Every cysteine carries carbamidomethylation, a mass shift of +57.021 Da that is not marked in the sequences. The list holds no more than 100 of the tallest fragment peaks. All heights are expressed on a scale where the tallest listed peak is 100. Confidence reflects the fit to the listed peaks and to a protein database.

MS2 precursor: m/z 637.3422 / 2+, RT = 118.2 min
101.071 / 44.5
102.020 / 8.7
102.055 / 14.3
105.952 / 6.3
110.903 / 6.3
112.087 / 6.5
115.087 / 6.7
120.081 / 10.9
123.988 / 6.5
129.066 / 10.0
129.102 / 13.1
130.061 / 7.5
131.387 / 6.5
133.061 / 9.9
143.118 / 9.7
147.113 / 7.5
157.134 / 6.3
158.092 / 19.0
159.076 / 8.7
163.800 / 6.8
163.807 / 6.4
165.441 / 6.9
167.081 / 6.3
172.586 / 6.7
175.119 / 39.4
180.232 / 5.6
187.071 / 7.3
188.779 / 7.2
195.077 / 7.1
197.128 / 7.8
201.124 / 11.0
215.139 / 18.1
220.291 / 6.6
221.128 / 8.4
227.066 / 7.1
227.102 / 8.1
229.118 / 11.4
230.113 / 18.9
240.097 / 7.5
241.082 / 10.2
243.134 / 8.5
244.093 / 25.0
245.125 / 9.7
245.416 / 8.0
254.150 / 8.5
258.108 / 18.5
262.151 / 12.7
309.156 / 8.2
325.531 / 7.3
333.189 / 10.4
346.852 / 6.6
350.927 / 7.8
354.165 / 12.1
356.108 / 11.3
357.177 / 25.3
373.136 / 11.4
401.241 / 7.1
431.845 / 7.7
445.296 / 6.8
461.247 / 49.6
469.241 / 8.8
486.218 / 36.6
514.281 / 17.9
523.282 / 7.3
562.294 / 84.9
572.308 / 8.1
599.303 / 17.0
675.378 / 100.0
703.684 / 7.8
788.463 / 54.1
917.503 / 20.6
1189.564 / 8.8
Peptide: LDQEILTGAASR (prob. 0.99)
Modified residues: none
Formula: C53H92N16O20
Explained intensity: 69%
Cleavages seen: 9 of 11
Residues whose order the peaks leave open: L1-D2, G8-A9
Ion assignments: 175.119: y1 | 262.151: y2 | 333.189: y3 | 461.247: y5 | 562.294: y6 | 675.378: y7 | 788.463: y8 | 917.503: y9 | 523.282: y10²⁺ | 229.118: b2 | 357.177: b3 | 486.218: b4 | 599.303: b5 | 158.092: y1-NH3 | 245.125: y2-NH3 | 514.281: y10-H2O²⁺ | 201.124: a2 | 129.066: internal GA | 159.076: internal TG | 197.128: internal LT-H2O | 215.139: internal LT | 230.113: internal TGA | 240.097: internal QE-H2O | 243.134: internal EI | 244.093: internal DQ | 258.108: internal QE | 373.136: internal DQE | 101.071: imm. Q | 102.055: imm. E | 112.087: imm. R-NH3

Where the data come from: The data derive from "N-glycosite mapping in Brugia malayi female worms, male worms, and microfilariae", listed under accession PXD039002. The sample analysed here came from Brugia malayi. Digest: trypsin. Acquired on Q Exactive.